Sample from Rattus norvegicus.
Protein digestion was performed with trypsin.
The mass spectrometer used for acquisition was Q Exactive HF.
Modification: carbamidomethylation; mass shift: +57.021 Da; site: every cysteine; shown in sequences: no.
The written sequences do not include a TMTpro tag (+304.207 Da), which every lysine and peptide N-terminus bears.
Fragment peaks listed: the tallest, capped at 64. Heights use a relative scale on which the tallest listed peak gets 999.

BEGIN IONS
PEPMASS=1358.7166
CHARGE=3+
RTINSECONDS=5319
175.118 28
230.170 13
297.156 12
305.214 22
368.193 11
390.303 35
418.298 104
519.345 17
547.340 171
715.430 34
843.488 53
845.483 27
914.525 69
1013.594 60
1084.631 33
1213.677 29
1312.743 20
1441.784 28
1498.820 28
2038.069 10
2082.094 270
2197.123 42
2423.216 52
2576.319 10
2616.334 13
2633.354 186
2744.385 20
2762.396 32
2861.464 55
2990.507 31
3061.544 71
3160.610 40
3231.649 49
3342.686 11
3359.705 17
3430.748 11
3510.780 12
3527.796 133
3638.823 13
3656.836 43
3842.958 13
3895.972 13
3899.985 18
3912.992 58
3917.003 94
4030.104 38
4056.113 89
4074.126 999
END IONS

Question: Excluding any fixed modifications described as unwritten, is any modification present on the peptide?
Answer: No modification to report.

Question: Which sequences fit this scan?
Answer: IEPAQAVAEVEPLPEDYYTRPVNLTEVTTLQQR, secure

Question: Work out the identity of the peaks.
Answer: 175.118 y1; 297.156 internal PAQ; 305.214 intact tag; 368.193 internal PAQA; 390.303 a1; 418.298 b1; 519.345 a2; 547.340 b2; 715.430 b4; 843.488 b5; 845.483 y7; 914.525 b6; 1013.594 b7; 1084.631 b8; 1213.677 b9; 1312.743 b10; 1441.784 b11; 1498.820 y13; 2082.094 y17; 2197.123 y18; 2423.216 y20; 2576.319 b20; 2616.334 y22-17; 2633.354 y22; 2744.385 y23-18; 2762.396 y23; 2861.464 y24; 2990.507 y25; 3061.544 y26; 3160.610 y27; 3231.649 y28; 3342.686 y29-17; 3359.705 y29; 3430.748 y30; 3510.780 y31-17; 3527.796 y31; 3638.823 y32-18; 3656.836 y32; 4074.126 precursor

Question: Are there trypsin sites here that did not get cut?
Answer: Zero.

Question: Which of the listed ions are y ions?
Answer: y1, y7, y13, y17, y18, y20, y22, y23, y24, y25, y26, y27, y28, y29, y30, y31 and y32.

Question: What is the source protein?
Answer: Dynactin subunit 4 (Dctn4, Q9QUR2), residues 223 to 255.